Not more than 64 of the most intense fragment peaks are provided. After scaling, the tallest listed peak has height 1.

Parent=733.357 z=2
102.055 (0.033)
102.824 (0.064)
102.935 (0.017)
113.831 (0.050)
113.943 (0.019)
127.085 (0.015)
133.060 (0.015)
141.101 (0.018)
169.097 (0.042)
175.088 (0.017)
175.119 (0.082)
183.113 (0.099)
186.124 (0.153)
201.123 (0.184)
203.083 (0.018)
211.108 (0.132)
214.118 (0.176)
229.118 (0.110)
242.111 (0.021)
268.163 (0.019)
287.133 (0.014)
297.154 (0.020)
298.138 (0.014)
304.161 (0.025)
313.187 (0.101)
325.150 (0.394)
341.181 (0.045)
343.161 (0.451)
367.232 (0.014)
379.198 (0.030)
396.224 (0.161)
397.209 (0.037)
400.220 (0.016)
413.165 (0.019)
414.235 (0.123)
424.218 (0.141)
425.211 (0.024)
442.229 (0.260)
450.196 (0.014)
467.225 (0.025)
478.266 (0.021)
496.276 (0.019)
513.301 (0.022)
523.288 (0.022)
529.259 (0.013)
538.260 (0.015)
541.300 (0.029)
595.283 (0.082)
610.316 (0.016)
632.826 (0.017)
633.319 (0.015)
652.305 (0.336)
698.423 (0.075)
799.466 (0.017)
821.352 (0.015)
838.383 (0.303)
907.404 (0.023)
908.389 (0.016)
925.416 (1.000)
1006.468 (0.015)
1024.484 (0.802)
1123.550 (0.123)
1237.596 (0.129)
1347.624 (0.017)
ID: EVNVVSWGGAYER (99%)
Modifications: none | Intensity explained: 85% | Cleavages seen: 11 of 12 | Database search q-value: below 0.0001 | Protein match: Polyamine ABC trasnporter, periplasmic polyamine-binding protein (Pden_2151, A1B3Z9) | Position in protein: 24-36 | Measured neutral mass: 1464.699 Da | Order not fixed by the main ion series: E1-V2
Annotation:
102.055 (0.033) <a1+>
102.824 (0.064) <n/a>
102.935 (0.017) <n/a>
113.831 (0.050) <n/a>
113.943 (0.019) <n/a>
127.085 (0.015) <n/a>
133.060 (0.015) <n/a>
141.101 (0.018) <n/a>
169.097 (0.042) <n/a>
175.088 (0.017) <n/a>
175.119 (0.082) <y1+>
183.113 (0.099) <n/a>
186.124 (0.153) <VN-CO internal>
201.123 (0.184) <a2+>
203.083 (0.018) <n/a>
211.108 (0.132) <b2-H2O+>
214.118 (0.176) <VN internal>
229.118 (0.110) <b2+>
242.111 (0.021) <n/a>
268.163 (0.019) <n/a>
287.133 (0.014) <y2-NH3+>
297.154 (0.020) <n/a>
298.138 (0.014) <n/a>
304.161 (0.025) <y2+>
313.187 (0.101) <VNV internal>
325.150 (0.394) <b3-H2O+>
341.181 (0.045) <n/a>
343.161 (0.451) <b3+>
367.232 (0.014) <n/a>
379.198 (0.030) <n/a>
396.224 (0.161) <n/a>
397.209 (0.037) <n/a>
400.220 (0.016) <NVVS internal>
413.165 (0.019) <n/a>
414.235 (0.123) <a4+>
424.218 (0.141) <b4-H2O+>
425.211 (0.024) <n/a>
442.229 (0.260) <b4+>
450.196 (0.014) <y3-NH3+>
467.225 (0.025) <y3+>
478.266 (0.021) <n/a>
496.276 (0.019) <n/a>
513.301 (0.022) <a5+>
523.288 (0.022) <b5-H2O+>
529.259 (0.013) <n/a>
538.260 (0.015) <y4+>
541.300 (0.029) <b5+>
595.283 (0.082) <y5+>
610.316 (0.016) <b6-H2O+>
632.826 (0.017) <n/a>
633.319 (0.015) <n/a>
652.305 (0.336) <y6+>
698.423 (0.075) <n/a>
799.466 (0.017) <n/a>
821.352 (0.015) <y7-NH3+>
838.383 (0.303) <y7+>
907.404 (0.023) <y8-H2O+>
908.389 (0.016) <y8-NH3+>
925.416 (1.000) <y8+>
1006.468 (0.015) <y9-H2O+>
1024.484 (0.802) <y9+>
1123.550 (0.123) <y10+>
1237.596 (0.129) <y11+>
1347.624 (0.017) <n/a>

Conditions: Origin (species): Paracoccus denitrificans SD1. Sample details: material: cells. Digested with trypsin. MS2 spectra: HCD, acquired on Orbitrap Exploris 480.